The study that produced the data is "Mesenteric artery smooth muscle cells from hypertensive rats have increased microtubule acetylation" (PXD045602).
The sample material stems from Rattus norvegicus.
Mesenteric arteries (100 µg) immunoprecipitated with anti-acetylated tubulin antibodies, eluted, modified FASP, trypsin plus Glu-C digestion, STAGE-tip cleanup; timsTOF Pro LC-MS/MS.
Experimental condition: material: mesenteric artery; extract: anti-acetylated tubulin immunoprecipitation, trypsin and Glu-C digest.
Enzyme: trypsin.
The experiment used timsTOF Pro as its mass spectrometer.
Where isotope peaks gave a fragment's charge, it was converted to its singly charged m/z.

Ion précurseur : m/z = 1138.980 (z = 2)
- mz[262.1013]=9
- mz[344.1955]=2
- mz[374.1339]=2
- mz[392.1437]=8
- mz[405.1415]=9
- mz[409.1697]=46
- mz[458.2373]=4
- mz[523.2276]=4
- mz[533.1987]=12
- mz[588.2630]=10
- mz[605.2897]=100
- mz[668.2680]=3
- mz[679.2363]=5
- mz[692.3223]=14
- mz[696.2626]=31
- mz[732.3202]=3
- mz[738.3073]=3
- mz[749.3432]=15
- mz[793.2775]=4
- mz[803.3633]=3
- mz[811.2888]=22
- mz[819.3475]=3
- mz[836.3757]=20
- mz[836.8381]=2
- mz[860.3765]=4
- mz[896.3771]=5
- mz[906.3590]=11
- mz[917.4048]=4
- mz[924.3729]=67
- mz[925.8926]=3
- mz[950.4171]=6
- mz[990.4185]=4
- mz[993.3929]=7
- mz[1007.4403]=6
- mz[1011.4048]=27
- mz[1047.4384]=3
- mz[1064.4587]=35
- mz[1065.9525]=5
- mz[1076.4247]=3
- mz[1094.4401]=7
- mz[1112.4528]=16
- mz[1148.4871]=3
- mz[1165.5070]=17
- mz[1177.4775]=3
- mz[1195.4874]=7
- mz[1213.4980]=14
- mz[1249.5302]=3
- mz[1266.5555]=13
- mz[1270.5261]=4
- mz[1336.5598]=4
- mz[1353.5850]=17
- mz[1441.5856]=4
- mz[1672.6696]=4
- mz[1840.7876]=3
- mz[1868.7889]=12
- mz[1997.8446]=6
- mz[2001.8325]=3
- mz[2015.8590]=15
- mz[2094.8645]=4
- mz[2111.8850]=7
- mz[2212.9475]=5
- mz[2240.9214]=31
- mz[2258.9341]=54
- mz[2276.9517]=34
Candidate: GEAM[Oxidation]QYDLSTTGGNSGSPVFNE - confident
Mods: oxidation on M4; Chemical formula: C94H141N25O39S; Theoretical neutral mass: 2275.9539 Da; Explained intensity: 85%; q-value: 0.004; Taxon: Staphylococcus aureus; Termini: one end was not made by the enzyme; Order taken from the database: G1-M4, P18-V19, N21-E22
Fragment assignments:
262.10 y2
344.20 int. PVF
392.14 y3-NH3
405.14 b4
409.17 y3
458.24 int. PVFN
533.20 b5
588.26 y5-NH3
605.29 y5
668.27 a6
679.24 b6-NH3
692.32 y6
696.26 b6
732.32 y7-NH3
749.34 y7
793.28 b7-H2O
811.29 b7
819.35 y8-NH3
836.38 y8
860.38 b8-CH4SO
896.38 a8
906.36 b8-H2O
924.37 b8
950.42 y9
990.42 y10-NH3
993.39 b9-H2O
1007.44 y10
1011.40 b9
1047.44 y11-NH3
1064.46 y11
1094.44 b10-H2O
1112.45 b10
1148.49 y12-NH3
1165.51 y12
1195.49 b11-H2O
1213.50 b11
1249.53 y13-NH3
1266.56 y13
1270.53 b12
1336.56 y14-NH3
1353.59 y14
1441.59 b14
1672.67 b17
1840.79 a19
1868.79 b19
1997.84 b20-H2O
2001.83 y19-H2O
2015.86 b20
2111.89 b21-H2O
2276.95 parent